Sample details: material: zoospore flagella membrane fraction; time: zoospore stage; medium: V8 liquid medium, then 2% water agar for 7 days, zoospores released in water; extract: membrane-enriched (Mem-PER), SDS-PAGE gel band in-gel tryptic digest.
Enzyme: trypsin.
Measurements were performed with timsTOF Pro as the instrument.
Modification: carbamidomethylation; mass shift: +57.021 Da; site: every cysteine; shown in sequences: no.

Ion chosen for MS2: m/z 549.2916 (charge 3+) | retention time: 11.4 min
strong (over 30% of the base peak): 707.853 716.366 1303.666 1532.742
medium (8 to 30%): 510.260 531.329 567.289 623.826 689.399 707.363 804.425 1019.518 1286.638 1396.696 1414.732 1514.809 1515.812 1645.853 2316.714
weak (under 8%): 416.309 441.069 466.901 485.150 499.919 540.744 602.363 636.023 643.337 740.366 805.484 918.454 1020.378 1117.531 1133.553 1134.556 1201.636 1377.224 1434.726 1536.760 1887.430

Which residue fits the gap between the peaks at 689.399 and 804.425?
The spacing comes out at 115.026. That corresponds to aspartate (D), residue mass 115.027.

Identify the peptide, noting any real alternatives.
ITQGLNTNDSADLKR (99%)

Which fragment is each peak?
y9²⁺ at 510.260, y4 at 531.329, y10²⁺ at 567.289, y5 at 602.363, y11²⁺ at 623.826, y12-H2O²⁺ at 643.337, y6 at 689.399, y13-H2O²⁺ at 707.363, y13-NH3²⁺ at 707.853, y13²⁺ at 716.366, y7 at 804.425, y8 at 918.454, y9 at 1019.518, y10 at 1133.553, y10 isotope at 1134.556, y12-NH3 at 1286.638, y12 at 1303.666, precursor at 1645.853

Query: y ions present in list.
y4, y5, y6, y7, y8, y9, y10, y11, y12 and y13.

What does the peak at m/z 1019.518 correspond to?
At m/z 1019.518 the ion is y9, which denotes the last 9 residues (TNDSADLKR), charge 1+.

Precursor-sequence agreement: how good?
The calculated value is m/z 549.2883, and the resulting error is +6.0 ppm.